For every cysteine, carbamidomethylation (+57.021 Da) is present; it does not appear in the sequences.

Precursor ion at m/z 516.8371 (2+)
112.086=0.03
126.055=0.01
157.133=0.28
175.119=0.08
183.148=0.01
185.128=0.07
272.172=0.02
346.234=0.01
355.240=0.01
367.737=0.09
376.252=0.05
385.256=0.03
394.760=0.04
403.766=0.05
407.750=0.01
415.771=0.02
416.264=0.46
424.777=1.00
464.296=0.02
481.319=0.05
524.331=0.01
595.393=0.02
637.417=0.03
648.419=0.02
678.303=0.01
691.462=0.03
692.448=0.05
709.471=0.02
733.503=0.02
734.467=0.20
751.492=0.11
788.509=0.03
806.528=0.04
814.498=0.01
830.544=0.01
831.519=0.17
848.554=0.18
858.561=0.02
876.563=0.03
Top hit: ALPPLRLPR
Estimated confidence: near certain
Modified residues: none; Calculated monoisotopic mass: 1031.6604 Da; Error: -0.7 ppm; Explained intensity: 87%; Species: Homo sapiens; Measured neutral mass: 1031.660 Da; Order not fixed by the main ion series: P4-R6
Assigned peaks: 112.086 immonium R-NH3, 157.133 a2, 175.119 y1, 185.128 b2, 272.172 y2, 367.737 y6-NH3++, 376.252 y6++, 385.256 y3, 416.264 y7-NH3++, 424.777 y7++, 464.296 int(PPLR), 481.319 y8++, 524.331 y4-NH3, 637.417 y5-NH3, 648.419 b6, 734.467 y6-NH3, 751.492 y6, 831.519 y7-NH3, 848.554 y7, 858.561 b8

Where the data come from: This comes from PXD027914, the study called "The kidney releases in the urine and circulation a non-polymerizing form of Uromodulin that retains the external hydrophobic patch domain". Sampled organism(s): Homo sapiens. The sample: material: urine; method: Orbitrap Exploris 480, FAIMS 3 compensation voltages, 180 min gradient. Digestion enzyme: trypsin. How were the ions fragmented? By HCD.